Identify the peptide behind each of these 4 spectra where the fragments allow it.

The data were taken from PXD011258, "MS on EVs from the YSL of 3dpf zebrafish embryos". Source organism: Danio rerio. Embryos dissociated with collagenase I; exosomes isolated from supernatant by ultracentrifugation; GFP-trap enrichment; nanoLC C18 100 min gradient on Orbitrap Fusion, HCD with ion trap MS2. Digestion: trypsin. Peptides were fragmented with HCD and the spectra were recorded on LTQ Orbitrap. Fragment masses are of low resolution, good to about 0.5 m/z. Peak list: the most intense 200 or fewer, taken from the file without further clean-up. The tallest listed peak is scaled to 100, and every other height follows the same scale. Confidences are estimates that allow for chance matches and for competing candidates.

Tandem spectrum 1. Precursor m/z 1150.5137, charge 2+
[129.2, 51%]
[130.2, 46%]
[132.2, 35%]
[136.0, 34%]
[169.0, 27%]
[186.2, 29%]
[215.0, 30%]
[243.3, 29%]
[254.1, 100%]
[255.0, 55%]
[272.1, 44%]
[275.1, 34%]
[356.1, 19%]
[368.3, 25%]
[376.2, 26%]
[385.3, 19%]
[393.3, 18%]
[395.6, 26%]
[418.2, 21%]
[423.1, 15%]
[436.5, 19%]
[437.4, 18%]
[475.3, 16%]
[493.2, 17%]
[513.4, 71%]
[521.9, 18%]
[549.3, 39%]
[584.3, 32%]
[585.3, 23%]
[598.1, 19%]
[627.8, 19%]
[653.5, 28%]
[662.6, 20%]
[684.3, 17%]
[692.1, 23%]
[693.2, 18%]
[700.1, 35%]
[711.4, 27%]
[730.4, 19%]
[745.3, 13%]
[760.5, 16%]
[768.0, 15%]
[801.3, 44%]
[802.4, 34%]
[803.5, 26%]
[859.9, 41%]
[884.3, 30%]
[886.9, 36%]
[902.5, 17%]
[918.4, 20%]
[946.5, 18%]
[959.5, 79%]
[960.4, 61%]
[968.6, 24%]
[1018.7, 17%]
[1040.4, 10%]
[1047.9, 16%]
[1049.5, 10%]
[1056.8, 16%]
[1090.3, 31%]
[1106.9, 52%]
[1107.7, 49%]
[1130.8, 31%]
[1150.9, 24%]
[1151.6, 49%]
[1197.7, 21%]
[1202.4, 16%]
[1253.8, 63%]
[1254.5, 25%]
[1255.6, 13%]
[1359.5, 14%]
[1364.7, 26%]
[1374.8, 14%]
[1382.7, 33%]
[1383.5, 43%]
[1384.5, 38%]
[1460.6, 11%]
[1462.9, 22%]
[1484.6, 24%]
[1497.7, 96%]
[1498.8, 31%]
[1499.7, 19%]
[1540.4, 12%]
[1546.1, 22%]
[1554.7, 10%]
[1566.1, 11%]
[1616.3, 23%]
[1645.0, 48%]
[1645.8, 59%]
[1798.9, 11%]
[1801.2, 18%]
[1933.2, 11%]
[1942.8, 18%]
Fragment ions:
272.1  y_2
513.4  y_5
584.3  y_6
801.3  y_8
959.5  y_10
1106.9  y_11
1253.8  y_12
1382.7  y_13
692.1  y_13 2+
1497.7  y_14
1645.0  y_15
886.9  y_16 2+
254.1  b_2
368.3  b_3
918.4  b_7
1364.7  y_13-H2O
960.4  y_10 iso1
1498.8  y_14 iso1
1645.8  y_15 iso1
Ranked matches:
* (+26.02)-INNC(+57.02)KFDEFFSAGC(+57.02)APGSPR: 85%
PTMs: an acetaldehyde adduct on the N-terminus, carbamidomethylation on C4 and carbamidomethylation on C14
Intensity explained: 35%
Backbone bonds with an ion: 13 of 19
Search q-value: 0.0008
Protein's organism: Bos taurus

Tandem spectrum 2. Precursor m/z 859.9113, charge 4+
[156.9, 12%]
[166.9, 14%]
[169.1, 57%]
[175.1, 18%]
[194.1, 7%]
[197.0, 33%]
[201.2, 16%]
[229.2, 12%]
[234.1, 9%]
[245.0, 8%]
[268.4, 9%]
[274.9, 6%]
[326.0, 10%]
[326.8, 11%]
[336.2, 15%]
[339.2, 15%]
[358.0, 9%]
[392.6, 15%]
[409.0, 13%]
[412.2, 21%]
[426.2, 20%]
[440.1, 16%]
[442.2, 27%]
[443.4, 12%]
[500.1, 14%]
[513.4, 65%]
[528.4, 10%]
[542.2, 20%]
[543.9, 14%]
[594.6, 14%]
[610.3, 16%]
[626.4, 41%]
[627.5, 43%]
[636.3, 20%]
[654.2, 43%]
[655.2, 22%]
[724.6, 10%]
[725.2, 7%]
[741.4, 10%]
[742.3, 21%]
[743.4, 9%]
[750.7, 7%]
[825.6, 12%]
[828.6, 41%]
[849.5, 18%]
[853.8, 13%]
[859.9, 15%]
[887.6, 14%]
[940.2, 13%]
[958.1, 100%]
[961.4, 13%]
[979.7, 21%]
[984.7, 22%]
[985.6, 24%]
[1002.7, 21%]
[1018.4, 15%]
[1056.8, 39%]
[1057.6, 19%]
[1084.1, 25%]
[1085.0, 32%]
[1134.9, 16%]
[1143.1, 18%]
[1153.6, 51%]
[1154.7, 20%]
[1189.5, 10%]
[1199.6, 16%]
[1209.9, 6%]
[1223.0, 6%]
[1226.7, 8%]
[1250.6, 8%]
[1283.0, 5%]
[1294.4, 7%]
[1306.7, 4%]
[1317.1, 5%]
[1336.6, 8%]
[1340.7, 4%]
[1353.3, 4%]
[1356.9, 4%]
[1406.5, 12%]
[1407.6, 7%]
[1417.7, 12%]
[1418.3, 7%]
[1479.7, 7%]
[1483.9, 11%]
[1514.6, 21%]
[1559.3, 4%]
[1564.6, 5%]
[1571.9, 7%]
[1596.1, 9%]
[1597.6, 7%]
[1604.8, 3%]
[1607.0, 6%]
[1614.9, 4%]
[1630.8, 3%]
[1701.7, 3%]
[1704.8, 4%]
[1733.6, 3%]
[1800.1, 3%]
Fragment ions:
175.1  y_1
442.2  y_4
513.4  y_5
626.4  y_6
741.4  y_7
828.6  y_8
1056.8  y_10
1153.6  y_11
1704.8  y_16
1294.4  y_24 2+
440.1  b_4
654.2  b_6
979.7  b_9
1406.5  b_26 2+
229.2  y_2-NH3
636.3  b_6-H2O
961.4  b_9-H2O
1084.1  b_20-H2O 2+
412.2  a_4
655.2  b_6 iso1
1057.6  y_10 iso1
1154.7  y_11 iso1
Ranked matches:
* (+57.02)-SGTHTLPVEQGDMQGHFSMSVPVESDIAPVAR: 30%
* SGTH(+57.02)TLPVEQGDMQGHFSMSVPVESDIAPVAR: 5%
Localization is not certain.

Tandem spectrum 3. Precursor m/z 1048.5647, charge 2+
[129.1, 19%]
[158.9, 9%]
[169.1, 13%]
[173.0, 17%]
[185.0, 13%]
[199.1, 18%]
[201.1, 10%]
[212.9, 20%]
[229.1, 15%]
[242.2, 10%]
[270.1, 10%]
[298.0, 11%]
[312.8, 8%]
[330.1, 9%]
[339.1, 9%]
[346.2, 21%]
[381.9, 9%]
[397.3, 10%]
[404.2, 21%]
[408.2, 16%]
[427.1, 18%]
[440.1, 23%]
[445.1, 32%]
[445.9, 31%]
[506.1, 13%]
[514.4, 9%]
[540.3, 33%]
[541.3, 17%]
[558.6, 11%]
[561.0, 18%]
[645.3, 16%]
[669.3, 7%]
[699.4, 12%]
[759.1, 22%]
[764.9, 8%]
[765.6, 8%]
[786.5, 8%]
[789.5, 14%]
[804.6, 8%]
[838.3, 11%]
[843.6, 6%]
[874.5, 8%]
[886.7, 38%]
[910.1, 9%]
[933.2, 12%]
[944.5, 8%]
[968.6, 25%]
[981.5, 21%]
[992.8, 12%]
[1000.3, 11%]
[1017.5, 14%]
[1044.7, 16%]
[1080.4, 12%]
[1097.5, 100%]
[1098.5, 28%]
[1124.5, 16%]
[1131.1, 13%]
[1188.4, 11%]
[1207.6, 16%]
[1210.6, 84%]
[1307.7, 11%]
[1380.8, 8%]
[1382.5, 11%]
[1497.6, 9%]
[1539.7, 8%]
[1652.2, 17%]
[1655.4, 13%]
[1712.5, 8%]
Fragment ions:
789.5  y_7
1000.3  y_9
1097.5  y_10
1210.6  y_11
229.1  b_2
445.1  b_4
645.3  b_6
886.7  b_8
1307.7  b_12
427.1  b_4-H2O
540.3  b_5-H2O
981.5  b_9-H2O
201.1  a_2
330.1  a_3
1098.5  y_10 iso1
Ranked matches:
* (+42.01)-VSESLSLKLPPNVVEESAR: 35%

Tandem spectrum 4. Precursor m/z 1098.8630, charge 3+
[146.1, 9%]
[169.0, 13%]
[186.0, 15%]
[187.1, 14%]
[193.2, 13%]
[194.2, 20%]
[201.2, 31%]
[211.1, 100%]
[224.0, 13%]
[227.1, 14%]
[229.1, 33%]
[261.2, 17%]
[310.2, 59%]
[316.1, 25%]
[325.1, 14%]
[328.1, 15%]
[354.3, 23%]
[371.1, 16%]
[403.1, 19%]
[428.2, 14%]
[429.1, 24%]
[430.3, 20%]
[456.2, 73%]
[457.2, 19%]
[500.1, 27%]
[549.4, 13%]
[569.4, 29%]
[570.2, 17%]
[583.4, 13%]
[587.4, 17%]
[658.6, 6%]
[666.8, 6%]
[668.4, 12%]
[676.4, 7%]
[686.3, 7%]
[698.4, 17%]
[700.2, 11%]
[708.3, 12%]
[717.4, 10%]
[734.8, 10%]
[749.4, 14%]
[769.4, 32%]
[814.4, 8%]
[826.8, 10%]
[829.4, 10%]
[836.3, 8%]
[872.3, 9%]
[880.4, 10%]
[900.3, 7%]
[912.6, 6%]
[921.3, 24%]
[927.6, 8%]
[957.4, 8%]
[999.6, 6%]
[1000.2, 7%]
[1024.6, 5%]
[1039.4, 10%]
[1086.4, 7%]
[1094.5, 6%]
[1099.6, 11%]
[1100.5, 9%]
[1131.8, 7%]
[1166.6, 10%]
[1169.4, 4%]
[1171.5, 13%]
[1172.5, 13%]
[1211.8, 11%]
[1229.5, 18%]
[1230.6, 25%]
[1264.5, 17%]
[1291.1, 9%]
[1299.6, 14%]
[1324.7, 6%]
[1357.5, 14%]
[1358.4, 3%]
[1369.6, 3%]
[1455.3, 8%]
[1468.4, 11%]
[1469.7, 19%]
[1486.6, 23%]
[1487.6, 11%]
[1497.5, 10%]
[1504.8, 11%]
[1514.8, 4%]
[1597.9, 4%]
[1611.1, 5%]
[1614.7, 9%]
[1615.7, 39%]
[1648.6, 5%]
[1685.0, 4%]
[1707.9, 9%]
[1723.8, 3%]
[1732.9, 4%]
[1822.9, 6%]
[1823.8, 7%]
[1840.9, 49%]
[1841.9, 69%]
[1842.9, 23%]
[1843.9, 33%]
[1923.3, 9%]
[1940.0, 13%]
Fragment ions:
403.1  y_4
676.4  y_6
836.3  y_7
999.6  y_8
500.1  y_8 2+
1229.5  y_10
1357.5  y_11
1486.6  y_12
1614.7  y_13
872.3  y_14 2+
1840.9  y_15
921.3  y_15 2+
1940.0  y_16
229.1  b_2
456.2  b_4
569.4  b_5
698.4  b_6
769.4  b_7
1230.6  b_22 2+
211.1  b_2-H2O
310.2  b_3-H2O
201.2  a_2
428.2  a_4
1171.5  b_11 or y_20 2+
457.2  b_4 iso1
1358.4  y_11 iso1
1487.6  y_12 iso1
1841.9  y_15 iso1
Ranked matches:
* (+42.01)-VSVQLEASPAFLAVPEKEQETYC(+57.02)IC(+57.02)GNGR: 90%
PTMs: acetylation on the N-terminus, carbamidomethylation on C23 and carbamidomethylation on C25
Formula: C142H224N38O48S2
Intensity explained: 47%
Backbone bonds with an ion: 16 of 28
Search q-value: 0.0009
Protein's organism: Bos taurus